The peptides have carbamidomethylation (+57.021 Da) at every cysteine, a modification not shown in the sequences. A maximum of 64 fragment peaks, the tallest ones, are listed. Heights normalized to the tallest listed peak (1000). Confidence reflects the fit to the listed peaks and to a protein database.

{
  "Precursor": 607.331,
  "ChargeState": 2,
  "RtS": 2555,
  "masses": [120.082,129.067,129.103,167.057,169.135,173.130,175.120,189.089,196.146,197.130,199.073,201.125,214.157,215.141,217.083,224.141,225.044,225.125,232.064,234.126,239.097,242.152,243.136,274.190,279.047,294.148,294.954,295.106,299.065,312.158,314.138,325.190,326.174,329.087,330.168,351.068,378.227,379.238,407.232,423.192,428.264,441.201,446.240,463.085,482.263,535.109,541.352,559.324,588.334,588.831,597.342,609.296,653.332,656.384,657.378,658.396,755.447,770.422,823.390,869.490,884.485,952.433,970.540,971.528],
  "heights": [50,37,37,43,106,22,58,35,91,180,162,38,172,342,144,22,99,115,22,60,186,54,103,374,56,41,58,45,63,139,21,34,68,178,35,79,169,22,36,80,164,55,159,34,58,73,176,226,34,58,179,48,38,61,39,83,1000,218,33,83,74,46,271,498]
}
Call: ELSEPVLGDVR
Confidence in the match: high, 99%
Alternatives: none
Modifications: none | Matched intensity: 58% | From protein: DNA repair protein complementing XP-C cells (XPC, Q01831)
Peak assignments: 175.120 = y(1), 274.190 = y(2), 446.240 = y(4), 559.324 = y(5), 658.396 = y(6), 755.447 = y(7), 378.227 = y(7)++, 884.485 = y(8), 971.528 = y(9), 243.136 = b(2), 330.168 = b(3), 225.125 = b(2)-H2O, 312.158 = b(3)-H2O, 441.201 = b(4)-H2O, 215.141 = a(2), 169.135 = internal PV-CO, 173.130 = internal LS-CO, 189.089 = internal SE-CO, 197.130 = internal PV, 199.073 = internal SE-H2O, 201.125 = internal LS, 217.083 = internal SE, 314.138 = internal SEP, 326.174 = internal EPV, 482.263 = internal PVLGD

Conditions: Source organism: Homo sapiens. Precursor fragmentation: HCD.